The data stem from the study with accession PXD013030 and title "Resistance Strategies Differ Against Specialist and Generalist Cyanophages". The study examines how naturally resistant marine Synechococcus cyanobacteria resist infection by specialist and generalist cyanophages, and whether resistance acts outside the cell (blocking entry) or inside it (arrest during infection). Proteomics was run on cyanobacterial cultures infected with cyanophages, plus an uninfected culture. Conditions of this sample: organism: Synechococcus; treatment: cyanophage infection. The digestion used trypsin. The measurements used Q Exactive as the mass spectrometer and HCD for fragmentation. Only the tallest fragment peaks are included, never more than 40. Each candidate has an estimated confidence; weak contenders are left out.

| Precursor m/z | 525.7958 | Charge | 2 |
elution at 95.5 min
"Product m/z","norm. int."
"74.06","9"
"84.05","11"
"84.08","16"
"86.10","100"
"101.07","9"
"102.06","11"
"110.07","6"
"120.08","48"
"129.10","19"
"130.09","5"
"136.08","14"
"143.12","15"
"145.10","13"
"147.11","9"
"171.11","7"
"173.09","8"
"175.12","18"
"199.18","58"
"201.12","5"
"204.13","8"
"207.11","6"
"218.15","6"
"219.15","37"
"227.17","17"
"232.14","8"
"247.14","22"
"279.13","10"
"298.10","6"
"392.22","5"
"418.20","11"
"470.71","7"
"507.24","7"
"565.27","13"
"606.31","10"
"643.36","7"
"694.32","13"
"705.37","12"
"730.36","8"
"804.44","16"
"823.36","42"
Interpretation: FVVVVD(cam)STK (0.45)
Peak labels:
- 147.11: y1
- 507.24: y4
- 606.31: y5
- 705.37: y6
- 804.44: y7
- 247.14: b2
- 129.10: y1-H2O
- 130.09: y1-NH3
- 219.15: a2
- 74.06: Imm-T
- 84.08: Imm-K-NH3
- 120.08: Imm-F